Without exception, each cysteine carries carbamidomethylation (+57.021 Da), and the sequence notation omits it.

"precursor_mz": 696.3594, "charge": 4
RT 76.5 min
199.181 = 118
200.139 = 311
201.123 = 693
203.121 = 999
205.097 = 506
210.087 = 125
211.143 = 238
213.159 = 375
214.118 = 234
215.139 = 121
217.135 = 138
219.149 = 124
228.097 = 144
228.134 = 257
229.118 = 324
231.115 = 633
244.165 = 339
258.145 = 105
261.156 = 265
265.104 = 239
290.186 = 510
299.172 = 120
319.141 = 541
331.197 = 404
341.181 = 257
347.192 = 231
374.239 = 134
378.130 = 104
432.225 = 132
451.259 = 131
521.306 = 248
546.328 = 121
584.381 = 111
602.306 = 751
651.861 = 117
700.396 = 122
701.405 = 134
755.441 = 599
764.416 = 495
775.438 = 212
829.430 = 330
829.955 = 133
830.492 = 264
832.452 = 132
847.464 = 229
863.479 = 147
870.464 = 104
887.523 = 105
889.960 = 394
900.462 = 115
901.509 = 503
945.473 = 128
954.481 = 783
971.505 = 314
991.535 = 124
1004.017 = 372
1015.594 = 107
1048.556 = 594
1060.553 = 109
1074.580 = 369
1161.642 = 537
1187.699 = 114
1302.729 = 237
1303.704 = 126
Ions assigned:
- y3, 347.192
- y5, 546.328
- y8, 887.523
- y11, 1187.699
- y12, 1302.729
- y12++, 651.861
- y13++, 701.405
- y15++, 832.452
- y16++, 889.960
- y17++, 954.481
- y18++, 1004.017
- y19++, 1060.553
- b2, 205.097
- b3, 319.141
- y2-H2O, 258.145
- y17-H2O++, 945.473
- internal DDF, 378.130
Best match: GFNVGTSLVEDDFVDTAKEVLAKAEK (almost certain)
Modified residues: none
Formula: C123H196N30O43
Calculated monoisotopic mass: 2781.4073 Da
Precursor mass error: +0.4 ppm
Backbone bonds with an ion: 13 of 25
From protein: Phosphoglycerate kinase (PGK1, Q9M7P7)
Species: Phaeodactylum tricornutum
Measured neutral mass: 2781.408 Da
Order not shown by the fragments: G1-F2, V4-S7, D12-F13, T16-K18, E19-L21, A22-K23, A24-K26

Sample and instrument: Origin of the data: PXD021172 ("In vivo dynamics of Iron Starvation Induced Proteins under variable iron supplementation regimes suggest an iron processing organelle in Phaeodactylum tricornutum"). Sampled organism(s): Phaeodactylum tricornutum. Recorded for this sample: material: cells. Proteolysis was carried out with trypsin. Acquired on Q Exactive Plus.